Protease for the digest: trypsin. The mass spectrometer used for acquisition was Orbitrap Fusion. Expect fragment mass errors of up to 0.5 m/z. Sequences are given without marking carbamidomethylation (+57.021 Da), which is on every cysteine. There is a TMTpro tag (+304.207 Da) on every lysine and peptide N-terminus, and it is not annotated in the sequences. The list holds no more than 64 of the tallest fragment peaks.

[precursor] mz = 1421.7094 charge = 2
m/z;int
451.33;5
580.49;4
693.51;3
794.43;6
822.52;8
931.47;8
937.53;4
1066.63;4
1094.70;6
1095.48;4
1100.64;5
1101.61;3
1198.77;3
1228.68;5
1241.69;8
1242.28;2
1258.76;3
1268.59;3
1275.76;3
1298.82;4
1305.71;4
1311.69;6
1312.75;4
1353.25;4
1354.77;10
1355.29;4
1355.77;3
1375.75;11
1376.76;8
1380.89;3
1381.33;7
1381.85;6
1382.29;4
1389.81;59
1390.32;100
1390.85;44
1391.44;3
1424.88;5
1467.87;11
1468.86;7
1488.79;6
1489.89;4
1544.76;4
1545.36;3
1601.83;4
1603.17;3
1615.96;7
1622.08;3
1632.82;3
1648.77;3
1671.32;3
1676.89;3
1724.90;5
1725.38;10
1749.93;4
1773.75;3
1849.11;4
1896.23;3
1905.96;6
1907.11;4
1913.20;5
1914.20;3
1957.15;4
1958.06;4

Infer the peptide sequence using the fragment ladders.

At charge 2+, a precursor m/z of 1421.7094 gives a neutral mass of 2841.404 Da.

For the y series, read from the C-terminus and start from water plus a proton (19.018):
y1 451.33: +432.31 = K(+304.21)
y2 580.49: +129.16 = E
y3 693.51: +113.02 = L/I
y4 822.52: +129.01 = E
y5 937.53: +115.01 = D
y6 1100.64: +163.11 = Y
y7 1228.68: +128.04 = Q
y8 1375.75: +147.07 = maybe F, or M(+15.99)
y9 1488.79: +113.04 = L/I
y10 1601.83: +113.04 = L/I
From the final y ion to the full peptide (MH+): 1240.58 = an unassigned stretch

b series, N-terminal end first, starting from the mass of a proton (1.007):
b(n) 794.43: +793.42 = tentatively G + K(+304.21), after taking off the terminal +304.21, order unknown
b(n) 931.47: +137.04 = H
b(n) 1094.70: +163.23 = Y
b(n) 1241.69: +146.99 = F
b(n) 1354.77: +113.08 = L/I
b(n) 1467.87: +113.10 = L/I
b(n) 1905.96: +438.09 = an unassigned stretch

That gives {793.42}HYFLL{147.07}QYDELEK; these steps do not settle the rest. L is written for L/I.

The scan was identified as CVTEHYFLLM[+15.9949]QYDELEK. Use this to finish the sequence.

[+304.2071]-C[+57.0215]VTE weighs 793.396, for the gap of 793.42.
M[+15.9949] weighs 147.035, for the gap of 147.07.
Its calculated mass is 2841.421 Da, and the precursor gives 2841.404.

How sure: 99%
Annotation:
1467.87 b9+
1375.75 y8+
1354.77 b8+
1241.69 b7+
822.52 y4+
931.47 b5+
1376.76 y8+ isotope
1468.86 b9+ isotope
1488.79 y9+
794.43 b4+
1094.70 b6+
1905.96 b12+
1100.64 y6+
1724.90 b11-H2O+
1228.68 y7+
451.33 y1+
580.49 y2+
1489.89 y9+ isotope
1907.11 b12+ isotope
1066.63 a6+
1601.83 y10+
937.53 y5+
1101.61 y6+ isotope
693.51 y3+